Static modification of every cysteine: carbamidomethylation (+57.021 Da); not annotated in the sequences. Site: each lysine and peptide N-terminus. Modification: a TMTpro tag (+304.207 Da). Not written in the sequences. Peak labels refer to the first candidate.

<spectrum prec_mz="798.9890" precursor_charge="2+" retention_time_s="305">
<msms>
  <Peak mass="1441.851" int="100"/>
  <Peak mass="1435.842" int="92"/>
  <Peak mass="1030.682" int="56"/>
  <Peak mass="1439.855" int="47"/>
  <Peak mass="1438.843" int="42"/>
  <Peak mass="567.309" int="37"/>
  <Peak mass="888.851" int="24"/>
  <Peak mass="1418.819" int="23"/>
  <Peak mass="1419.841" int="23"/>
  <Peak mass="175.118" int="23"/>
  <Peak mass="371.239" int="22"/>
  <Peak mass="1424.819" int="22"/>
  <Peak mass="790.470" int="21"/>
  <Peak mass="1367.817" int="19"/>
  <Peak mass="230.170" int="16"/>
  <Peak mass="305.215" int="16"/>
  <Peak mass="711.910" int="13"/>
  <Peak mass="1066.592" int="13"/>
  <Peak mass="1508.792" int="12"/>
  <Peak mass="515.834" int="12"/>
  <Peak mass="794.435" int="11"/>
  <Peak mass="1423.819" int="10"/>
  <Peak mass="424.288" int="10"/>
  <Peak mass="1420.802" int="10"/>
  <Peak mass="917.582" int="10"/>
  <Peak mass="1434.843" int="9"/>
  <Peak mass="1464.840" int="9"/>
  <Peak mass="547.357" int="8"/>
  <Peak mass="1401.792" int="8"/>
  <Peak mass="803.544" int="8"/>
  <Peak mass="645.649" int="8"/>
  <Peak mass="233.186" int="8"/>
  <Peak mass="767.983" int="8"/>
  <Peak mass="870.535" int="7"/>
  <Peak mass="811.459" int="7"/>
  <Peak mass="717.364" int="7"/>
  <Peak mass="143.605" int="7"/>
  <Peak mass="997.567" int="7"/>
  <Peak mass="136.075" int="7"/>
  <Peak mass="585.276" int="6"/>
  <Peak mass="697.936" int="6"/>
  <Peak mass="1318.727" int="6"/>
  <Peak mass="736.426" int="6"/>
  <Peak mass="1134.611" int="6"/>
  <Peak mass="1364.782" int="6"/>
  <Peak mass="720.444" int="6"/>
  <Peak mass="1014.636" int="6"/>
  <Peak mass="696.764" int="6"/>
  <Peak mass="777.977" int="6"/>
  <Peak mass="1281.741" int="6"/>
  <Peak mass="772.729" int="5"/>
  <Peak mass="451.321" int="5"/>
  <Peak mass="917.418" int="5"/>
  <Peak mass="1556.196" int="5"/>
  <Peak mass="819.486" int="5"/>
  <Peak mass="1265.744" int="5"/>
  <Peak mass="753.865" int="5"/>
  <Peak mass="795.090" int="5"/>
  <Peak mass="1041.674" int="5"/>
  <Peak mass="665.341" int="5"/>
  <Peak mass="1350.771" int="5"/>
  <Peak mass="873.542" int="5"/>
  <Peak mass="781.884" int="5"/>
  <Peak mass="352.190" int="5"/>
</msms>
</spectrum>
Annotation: y1 = 175.118; whole tag = 305.215; y3 = 371.239; a1 = 424.288; y6 2+ = 515.834; b2 = 567.309; p-NH3 2+ = 790.470; b4 = 794.435; y4 = 803.544; y5 = 917.582
Peptide: FDLNKPVR (almost certain)
Elemental formula: C61[13C]14H123N15[15N]4O18
Precursor error: -0.6 ppm
Intensity explained: 18%
Backbone bonds with an ion: 5 of 7
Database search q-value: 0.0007
Order not shown by the fragments: F1-D2, P6-V7

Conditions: Derived from Homo sapiens. Urea lysis, LysC/trypsin digestion, HLB desalting, TMT labelling with a pooled internal standard per batch, high-pH reversed-phase offline fractionation, nano C18 180-min gradient, data-dependent HCD MS/MS on Orbitrap Astral. Conditions of this sample: run type: fraction series; material: spinal cord tissue; extract: high-pH reversed-phase peptide fraction; fraction: 23. Digestion: trypsin. The measurements used Orbitrap Astral as the mass spectrometer and HCD for fragmentation.